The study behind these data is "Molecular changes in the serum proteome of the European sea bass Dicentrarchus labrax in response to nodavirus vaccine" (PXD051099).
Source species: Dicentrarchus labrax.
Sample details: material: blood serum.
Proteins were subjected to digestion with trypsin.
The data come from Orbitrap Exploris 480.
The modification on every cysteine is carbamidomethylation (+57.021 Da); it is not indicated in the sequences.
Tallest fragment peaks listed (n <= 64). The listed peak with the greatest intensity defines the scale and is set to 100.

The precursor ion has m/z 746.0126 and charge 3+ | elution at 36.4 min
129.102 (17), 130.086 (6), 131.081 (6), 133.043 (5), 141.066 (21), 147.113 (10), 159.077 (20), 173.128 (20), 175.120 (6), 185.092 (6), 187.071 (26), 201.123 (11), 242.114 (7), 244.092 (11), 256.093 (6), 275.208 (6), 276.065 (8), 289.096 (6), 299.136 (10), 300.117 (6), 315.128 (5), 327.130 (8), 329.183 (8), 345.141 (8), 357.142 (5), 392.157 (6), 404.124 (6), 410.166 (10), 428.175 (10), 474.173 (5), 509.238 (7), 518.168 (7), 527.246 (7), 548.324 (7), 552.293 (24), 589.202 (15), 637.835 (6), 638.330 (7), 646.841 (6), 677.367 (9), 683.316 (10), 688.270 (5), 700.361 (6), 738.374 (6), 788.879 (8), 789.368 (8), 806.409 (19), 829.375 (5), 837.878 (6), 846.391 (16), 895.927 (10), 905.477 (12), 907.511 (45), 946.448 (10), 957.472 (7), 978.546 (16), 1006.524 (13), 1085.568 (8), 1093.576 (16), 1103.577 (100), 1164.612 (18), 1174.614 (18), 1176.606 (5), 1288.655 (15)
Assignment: ADGTTVDCQNAPTVEECLKK
P(correct): 0.99
Modifications: only the fixed ones; Monoisotopic mass: 2235.0147 Da; Intensity explained: 61%; Precursor neutral mass: 2235.016 Da; Cleavage: one end was not made by the enzyme; Stretches of unproven order: A1-D2, C8-Q9, C17-L18
Interpreted peaks: y1 = 147.113, y2 = 275.208, y4 = 548.324, y5 = 677.367, y6 = 806.409, y7 = 905.477, y8 = 1006.524, y9 = 1103.577, y9(2+) = 552.293, y10 = 1174.614, y11 = 1288.655, y13(2+) = 788.879, y14(2+) = 846.391, y15(2+) = 895.927, y16(2+) = 946.448, b2 = 187.071, b3 = 244.092, b4 = 345.141, y1-H2O = 129.102, y1-NH3 = 130.086, y9-H2O = 1085.568, y14-NH3(2+) = 837.878, b4-H2O = 327.130, b5-H2O = 428.175, b6-H2O = 527.246, a2 = 159.077, internal TV-CO = 173.128, internal TV = 201.123, internal DC = 276.065, internal CQ = 289.096, internal DCQ = 404.124, internal DCQN = 518.168, imm. C(cam) = 133.043